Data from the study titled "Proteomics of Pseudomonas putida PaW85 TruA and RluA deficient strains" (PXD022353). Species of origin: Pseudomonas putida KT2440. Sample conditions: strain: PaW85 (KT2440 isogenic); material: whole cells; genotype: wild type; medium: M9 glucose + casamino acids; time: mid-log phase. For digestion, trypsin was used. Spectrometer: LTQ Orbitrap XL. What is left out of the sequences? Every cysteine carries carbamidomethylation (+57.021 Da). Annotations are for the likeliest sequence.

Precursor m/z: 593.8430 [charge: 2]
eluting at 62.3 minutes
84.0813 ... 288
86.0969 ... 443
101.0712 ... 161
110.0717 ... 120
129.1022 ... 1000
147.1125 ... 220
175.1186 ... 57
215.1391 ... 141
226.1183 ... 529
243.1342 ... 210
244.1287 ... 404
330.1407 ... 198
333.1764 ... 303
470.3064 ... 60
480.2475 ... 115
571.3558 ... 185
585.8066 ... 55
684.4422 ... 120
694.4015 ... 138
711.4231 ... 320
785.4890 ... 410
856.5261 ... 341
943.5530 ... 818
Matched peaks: y1 +R at 175.1186; y4 +PVV at 470.3064; y5 +T at 571.3558; y6 +L at 684.4422; y7 +T at 785.4890; y8 +A at 856.5261; y9 +S at 943.5530; b2 +DK at 244.1287; b2-H2O at 226.1183; int TL at 215.1391; Imm-K-NH3 at 84.0813; Imm-L/I at 86.0969
Suggested sequence: DKSATLTPVVR
Confidence: 0.99
Close rivals: none
PTMs: none | Elemental formula: C51H91N15O17 | Calculated monoisotopic mass: 1185.6717 Da | Matched intensity: 57% | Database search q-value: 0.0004 | From protein: 23S rRNA (guanosine-2'-O-)-methyltransferase RlmB (rlmB, Q88DE7) | Protein positions: 131-141 | Order not fixed by the main ion series: D1-K2, P8-V10